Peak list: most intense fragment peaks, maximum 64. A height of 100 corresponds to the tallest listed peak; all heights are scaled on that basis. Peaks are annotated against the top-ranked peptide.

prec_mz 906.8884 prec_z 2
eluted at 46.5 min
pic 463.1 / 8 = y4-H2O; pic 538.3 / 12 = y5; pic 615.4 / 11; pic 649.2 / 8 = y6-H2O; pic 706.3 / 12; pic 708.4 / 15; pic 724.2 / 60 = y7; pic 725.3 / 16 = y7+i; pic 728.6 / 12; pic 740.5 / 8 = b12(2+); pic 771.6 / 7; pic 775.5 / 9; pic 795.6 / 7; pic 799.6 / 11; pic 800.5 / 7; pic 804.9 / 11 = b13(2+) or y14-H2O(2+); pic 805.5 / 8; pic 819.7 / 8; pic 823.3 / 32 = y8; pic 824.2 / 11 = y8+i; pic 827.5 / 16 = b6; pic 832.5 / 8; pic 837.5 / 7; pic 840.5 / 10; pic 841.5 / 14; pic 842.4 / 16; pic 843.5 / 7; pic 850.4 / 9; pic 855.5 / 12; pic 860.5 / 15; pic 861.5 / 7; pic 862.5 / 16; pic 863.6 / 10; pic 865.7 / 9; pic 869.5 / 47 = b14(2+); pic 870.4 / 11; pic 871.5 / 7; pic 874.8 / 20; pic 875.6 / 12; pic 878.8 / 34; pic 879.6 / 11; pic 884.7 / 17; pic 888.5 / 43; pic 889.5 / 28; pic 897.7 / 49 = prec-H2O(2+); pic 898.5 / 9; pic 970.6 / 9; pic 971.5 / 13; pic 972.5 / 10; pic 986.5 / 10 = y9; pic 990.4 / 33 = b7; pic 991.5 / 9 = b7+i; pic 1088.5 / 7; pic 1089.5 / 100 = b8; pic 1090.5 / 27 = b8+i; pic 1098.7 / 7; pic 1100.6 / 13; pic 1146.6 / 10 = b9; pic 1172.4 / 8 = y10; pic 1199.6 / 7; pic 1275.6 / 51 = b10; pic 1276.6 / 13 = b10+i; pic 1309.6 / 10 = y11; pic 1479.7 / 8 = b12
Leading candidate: WAFVHWYVGEGM(+15.99)EEG (prob. 99%)
PTMs: oxidation on M12
Elemental formula: C85H109N19O24S
Calculated monoisotopic mass: 1811.7614 Da
Precursor error: +0.5 ppm
Matched intensity: 52%
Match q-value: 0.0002
Measured neutral mass: 1811.762 Da
Order taken from the database: W1-V4, G11-M12

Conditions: The sample: run type: standard; material: synthetic tryptic peptide pool. Acquisition: CID on Orbitrap Fusion ETD. Low-resolution MS/MS; allow 0.5 m/z on fragment masses. Origin: chemical peptide synthesis.